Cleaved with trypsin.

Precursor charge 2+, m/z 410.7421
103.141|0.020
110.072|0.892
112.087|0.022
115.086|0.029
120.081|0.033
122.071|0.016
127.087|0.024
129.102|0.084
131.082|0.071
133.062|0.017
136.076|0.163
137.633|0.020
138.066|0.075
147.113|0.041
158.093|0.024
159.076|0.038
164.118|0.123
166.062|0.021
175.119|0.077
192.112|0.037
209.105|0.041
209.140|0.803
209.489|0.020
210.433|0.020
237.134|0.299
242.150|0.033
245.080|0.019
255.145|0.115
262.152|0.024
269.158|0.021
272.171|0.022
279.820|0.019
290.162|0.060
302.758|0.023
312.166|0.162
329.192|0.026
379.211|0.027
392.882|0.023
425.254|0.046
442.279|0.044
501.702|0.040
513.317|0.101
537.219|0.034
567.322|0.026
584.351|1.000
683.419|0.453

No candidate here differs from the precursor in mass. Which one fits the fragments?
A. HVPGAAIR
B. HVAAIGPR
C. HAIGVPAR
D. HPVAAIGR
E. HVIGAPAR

B; HVAAIGPR. Matched ions (b and y): 4 for A, 9 for B, 5 for C, 2 for D and 4 for E.

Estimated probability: 99%
Fragment assignments: 584.351: y6; 110.072: H immonium; 209.140: a2; 683.419: y7; 237.134: b2; 312.166: y3-NH3; 255.145: y2-NH3; 513.317: y5; 175.119: y1; 290.162: b3-H2O; 425.254: y4-NH3; 442.279: y4; 242.150: int. VAA; 379.211: b4; 567.322: y6-NH3; 329.192: y3; 158.093: y1-NH3; 112.087: R-NH3 immonium; 272.171: y2